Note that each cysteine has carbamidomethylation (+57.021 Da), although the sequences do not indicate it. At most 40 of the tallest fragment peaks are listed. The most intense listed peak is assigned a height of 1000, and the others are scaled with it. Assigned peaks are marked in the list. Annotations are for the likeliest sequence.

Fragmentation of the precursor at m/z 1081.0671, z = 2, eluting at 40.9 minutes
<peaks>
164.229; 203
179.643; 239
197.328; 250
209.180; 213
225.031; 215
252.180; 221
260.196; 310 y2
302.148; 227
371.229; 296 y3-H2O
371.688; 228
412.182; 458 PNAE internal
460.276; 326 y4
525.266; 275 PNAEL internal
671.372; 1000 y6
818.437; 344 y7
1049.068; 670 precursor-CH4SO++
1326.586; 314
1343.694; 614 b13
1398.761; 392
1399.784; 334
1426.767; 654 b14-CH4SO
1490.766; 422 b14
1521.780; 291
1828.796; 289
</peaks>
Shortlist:
* AIVM[Oxidation]DGRDIGTVVFPNAELK [0.60]

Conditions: The sample under study is from Flavobacterium johnsoniae UW101. Conditions of this sample: strain: UW101; extract: SDS-PAGE gel bands, trypsin digest. Digested with trypsin. Instrument: Orbitrap Fusion Lumos.